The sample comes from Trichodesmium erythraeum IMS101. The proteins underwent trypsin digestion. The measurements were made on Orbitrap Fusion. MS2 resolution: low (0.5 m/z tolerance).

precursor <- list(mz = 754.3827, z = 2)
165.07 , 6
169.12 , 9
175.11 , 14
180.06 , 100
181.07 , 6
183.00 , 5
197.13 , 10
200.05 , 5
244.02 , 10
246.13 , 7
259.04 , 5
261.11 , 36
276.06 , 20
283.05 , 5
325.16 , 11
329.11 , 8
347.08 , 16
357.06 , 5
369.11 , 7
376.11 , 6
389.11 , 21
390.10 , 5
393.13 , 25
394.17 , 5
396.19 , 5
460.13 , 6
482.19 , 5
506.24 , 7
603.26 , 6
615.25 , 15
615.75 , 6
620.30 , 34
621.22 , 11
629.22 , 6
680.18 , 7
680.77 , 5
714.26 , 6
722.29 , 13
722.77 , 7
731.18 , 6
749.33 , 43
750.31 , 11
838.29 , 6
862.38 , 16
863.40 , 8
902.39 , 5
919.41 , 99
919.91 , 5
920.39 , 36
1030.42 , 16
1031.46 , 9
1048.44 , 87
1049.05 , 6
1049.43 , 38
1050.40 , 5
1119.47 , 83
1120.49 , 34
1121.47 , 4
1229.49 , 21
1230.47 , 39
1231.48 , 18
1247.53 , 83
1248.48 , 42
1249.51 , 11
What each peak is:
  175.11 y1 +R
  246.13 y2 +A
  393.13 y3 +F
  506.24 y4 +I
  620.30 y5 +N
  749.33 y6 +E
  862.38 y7 +L
  919.41 y8 +G
  1048.44 y9 +E
  1119.47 y10 +A
  1247.53 y11 +Q
  261.11 b2 +IM[Oxidation]
  389.11 b3 +Q
  460.13 b4 +A
  376.11 y3-NH3
  603.26 y5-NH3
  902.39 y8-NH3
  1030.42 y9-H2O
  1229.49 y11-H2O
  615.25 y11-H2O++
  244.02 b2-NH3
  629.22 b6-NH3
  390.10 b3 iso1
  394.17 y3 iso1
  621.22 y5 iso1
  750.31 y6 iso1
  863.40 y7 iso1
  1120.49 y10 iso1
  1248.48 y11 iso1
Suggested sequence: IM[Oxidation]QAEGLENIFAR (almost certain)
PTMs: oxidation on M2
Elemental formula: C65H106N18O21S
Calculated monoisotopic mass: 1506.7501 Da
Cleavages seen: 11 of 12
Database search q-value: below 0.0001
Source protein: Serine--glyoxylate transaminase (Tery_3167, Q10ZM9)
Position in protein: 257-269
Protein's organism: Trichodesmium erythraeum
Neutral mass: 1506.751 Da